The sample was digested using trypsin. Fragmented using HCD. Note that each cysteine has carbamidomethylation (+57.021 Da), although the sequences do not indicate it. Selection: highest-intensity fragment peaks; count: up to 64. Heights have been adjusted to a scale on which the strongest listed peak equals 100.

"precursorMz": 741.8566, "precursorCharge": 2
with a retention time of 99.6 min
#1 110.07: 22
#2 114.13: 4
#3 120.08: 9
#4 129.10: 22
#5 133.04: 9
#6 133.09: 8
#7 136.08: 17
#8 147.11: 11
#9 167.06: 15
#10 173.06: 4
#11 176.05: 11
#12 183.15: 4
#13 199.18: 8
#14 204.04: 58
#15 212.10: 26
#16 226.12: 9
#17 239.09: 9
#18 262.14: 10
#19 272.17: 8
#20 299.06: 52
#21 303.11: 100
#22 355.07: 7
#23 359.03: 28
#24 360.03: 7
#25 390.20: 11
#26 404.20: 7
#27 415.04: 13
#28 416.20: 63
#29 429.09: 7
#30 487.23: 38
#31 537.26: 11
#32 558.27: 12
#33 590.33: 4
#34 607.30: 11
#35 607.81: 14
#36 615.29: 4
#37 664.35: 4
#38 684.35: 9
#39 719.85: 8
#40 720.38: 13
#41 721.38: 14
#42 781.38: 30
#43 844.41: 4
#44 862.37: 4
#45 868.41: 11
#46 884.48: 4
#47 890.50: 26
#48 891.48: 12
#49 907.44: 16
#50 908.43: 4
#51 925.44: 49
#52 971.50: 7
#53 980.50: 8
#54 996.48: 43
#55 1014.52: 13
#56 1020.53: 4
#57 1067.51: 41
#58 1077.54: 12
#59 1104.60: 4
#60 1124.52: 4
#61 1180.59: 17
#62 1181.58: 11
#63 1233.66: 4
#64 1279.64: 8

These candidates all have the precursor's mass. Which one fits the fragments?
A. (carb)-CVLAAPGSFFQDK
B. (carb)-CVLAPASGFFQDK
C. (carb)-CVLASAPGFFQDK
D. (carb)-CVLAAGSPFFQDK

D fits best. Matching the b and y ions to the spectrum gives 14 for A, 12 for B, 12 for C and 16 for D.

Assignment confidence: confident
Fragment ions: 120.08 immonium F, 129.10 y1-H2O, 133.04 immonium C(cam), 147.11 y1, 176.05 a1, 204.04 b1, 262.14 y2, 303.11 b2, 390.20 y3, 416.20 b3, 487.23 b4, 537.26 y4, 558.27 b5, 615.29 b6, 781.38 y6, 868.41 y7, 925.44 y8, 996.48 y9, 1067.51 y10, 1180.59 y11